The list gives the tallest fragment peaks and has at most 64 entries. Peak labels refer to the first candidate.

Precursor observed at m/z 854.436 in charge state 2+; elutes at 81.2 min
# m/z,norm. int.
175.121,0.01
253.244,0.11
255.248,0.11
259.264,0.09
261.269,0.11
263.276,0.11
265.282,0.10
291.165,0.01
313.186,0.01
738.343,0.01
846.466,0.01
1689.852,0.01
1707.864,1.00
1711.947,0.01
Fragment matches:
175.121 → y1
738.343 → b4
1707.864 → p
Best hit: (tmtpro)-EC(cam)GSPSELLQQR (prob. 0.60)

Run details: Origin (species): Cricetulus griseus. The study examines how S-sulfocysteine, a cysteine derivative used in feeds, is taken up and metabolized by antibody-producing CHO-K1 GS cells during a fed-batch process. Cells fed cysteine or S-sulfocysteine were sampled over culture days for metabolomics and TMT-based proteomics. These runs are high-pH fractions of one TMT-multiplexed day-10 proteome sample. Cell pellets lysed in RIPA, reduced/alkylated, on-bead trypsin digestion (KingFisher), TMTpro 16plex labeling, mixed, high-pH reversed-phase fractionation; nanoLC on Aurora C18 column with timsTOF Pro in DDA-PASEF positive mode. Sample conditions: run type: fraction series; strain: CHO-K1 GS; material: cells; extract: tryptic peptides, high pH reversed-phase fraction; fraction: fraction 2. Protease: trypsin. The instrument was timsTOF Pro.